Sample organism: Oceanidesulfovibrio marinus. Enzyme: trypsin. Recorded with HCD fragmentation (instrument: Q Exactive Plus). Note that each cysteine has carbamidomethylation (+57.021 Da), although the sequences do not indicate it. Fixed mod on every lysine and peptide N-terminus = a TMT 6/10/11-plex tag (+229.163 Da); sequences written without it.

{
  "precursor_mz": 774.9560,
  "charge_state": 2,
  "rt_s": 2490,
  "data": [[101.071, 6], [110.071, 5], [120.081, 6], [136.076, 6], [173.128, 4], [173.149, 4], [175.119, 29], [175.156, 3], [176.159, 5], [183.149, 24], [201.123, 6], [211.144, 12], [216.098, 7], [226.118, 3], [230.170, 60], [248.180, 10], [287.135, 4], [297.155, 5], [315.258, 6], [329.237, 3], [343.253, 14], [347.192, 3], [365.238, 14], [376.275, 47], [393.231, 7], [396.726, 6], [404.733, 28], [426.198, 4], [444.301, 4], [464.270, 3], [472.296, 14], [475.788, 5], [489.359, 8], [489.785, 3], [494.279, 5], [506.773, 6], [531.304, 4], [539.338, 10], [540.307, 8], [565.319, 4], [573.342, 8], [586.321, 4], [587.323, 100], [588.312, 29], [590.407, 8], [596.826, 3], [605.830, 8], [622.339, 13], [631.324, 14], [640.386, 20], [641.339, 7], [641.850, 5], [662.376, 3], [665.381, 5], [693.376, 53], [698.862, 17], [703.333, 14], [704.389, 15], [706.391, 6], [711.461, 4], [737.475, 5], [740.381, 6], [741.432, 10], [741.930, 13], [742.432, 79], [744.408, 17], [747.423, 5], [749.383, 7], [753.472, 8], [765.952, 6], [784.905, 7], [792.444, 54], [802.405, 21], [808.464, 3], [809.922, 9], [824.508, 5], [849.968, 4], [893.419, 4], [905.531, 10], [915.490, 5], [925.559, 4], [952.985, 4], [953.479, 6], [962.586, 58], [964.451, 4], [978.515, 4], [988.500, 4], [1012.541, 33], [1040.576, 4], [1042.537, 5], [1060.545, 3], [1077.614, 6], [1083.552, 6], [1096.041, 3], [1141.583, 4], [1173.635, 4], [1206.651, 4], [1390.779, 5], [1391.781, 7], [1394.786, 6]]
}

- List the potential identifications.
  LEDPQFTIK (almost certain, 99%)

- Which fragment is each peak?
  376.28 y1 | 489.36 y2 | 590.41 y3 | 737.48 y4 | 962.59 y6 | 1077.61 y7 | 1206.65 y8 | 343.25 b1 | 472.30 b2 | 587.32 b3 | 1060.55 b7 | 1173.64 b8 | 1042.54 b7-H2O | 315.26 a1 | 444.30 a2 | 765.95 precursor-H2O^2+ | 101.07 imm. Q | 120.08 imm. F | 230.17 intact tag

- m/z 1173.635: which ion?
  The peak at m/z 1173.635 belongs to b8, i.e. the first 8 residues (LEDPQFTI), charge 1+.